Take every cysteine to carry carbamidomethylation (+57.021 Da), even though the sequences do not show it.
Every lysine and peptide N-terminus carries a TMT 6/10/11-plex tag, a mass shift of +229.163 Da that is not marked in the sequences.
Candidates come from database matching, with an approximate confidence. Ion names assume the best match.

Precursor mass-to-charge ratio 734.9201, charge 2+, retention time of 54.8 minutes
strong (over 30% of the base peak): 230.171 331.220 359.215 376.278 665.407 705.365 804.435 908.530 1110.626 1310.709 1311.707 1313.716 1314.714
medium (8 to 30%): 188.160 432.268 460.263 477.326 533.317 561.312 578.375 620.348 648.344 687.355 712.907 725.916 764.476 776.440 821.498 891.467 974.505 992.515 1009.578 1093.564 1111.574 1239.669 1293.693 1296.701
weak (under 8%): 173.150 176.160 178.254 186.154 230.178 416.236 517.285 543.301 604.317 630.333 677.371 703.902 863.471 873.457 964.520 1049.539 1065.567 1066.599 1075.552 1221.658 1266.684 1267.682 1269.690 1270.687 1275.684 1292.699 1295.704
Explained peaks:
intact tag	230.171
a1	331.220
b1	359.215
y1	376.278
a2	432.268
b2	460.263
y2	477.326
a3	533.317
b3-H2O	543.301
b3	561.312
y3	578.375
a4	620.348
b4-H2O	630.333
b4	648.344
y4	665.407
a5	677.371
b5-H2O	687.355
b5	705.365
p-H2O++	725.916
y5	764.476
a6	776.440
b6	804.435
y6	821.498
a7	863.471
b7-H2O	873.457
b7	891.467
y7	908.530
a8	964.520
b8-H2O	974.505
b8	992.515
y8	1009.578
a9	1065.567
b9-H2O	1075.552
b9	1093.564
y9	1110.626
Candidates: {"ETTSGVSTTK": "99%"}
Mods: only the fixed ones
Calculated monoisotopic mass: 1467.8186 Da
Intensity explained: 66%
Bond coverage: 9 of 9
Protein match: Putative cell wall binding repeat 2-containing protein (Dhaf_4483, B8FWI6)
Order taken from the database: none

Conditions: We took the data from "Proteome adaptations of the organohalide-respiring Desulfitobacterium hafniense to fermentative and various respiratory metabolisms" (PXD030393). Source organism: Desulfitobacterium hafniense DCB-2. Recorded for this sample: strain: DCB-2; material: cells; extract: OFF-Gel peptide fraction; fraction: 06. The digest was prepared with trypsin. Spectra were acquired by HCD fragmentation; the instrument was Orbitrap Fusion Lumos.